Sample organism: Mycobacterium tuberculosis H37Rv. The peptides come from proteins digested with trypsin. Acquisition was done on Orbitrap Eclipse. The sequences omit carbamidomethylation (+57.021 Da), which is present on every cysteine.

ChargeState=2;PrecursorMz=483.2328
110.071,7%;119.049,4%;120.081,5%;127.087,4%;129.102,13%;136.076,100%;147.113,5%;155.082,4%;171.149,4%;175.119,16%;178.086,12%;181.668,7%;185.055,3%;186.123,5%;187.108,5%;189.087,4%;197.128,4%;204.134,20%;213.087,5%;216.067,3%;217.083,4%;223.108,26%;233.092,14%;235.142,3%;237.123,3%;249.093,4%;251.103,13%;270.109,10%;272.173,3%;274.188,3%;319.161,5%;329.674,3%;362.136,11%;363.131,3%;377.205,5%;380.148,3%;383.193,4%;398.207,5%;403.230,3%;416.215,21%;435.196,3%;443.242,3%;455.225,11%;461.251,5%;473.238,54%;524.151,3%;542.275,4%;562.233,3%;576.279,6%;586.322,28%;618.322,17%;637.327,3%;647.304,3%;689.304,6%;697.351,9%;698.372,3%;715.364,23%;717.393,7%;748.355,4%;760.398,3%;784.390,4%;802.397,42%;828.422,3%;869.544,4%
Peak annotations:
147.11: y1 +K
204.13: y2 +G
319.16: y3 +D
416.22: y4 +P
473.24: y5 +G
237.12: y5^2+
586.32: y6 +L
715.36: y7 +E
802.40: y8 +S
251.10: b2 +YS
380.15: b3 +E
647.30: b6 +LGP
129.10: y1-H2O
186.12: y2-H2O
187.11: y2-NH3
398.21: y4-H2O
455.23: y5-H2O
697.35: y7-H2O
784.39: y8-H2O
233.09: b2-H2O
362.14: b3-H2O
223.11: a2
127.09: int. GP-CO
155.08: int. GP
189.09: int. SE-CO
213.09: int. PD
217.08: int. SE
270.11: int. GPD
383.19: int. LGPD
136.08: Y immonium
Shortlist:
1) YSELGPDGK [secure]
Monoisotopic mass: 964.4502 Da | Share of listed intensity explained: 73% | Protein: Intracellular chorismate mutase (Rv0948c, P9WIC1) | Protein positions: 81-89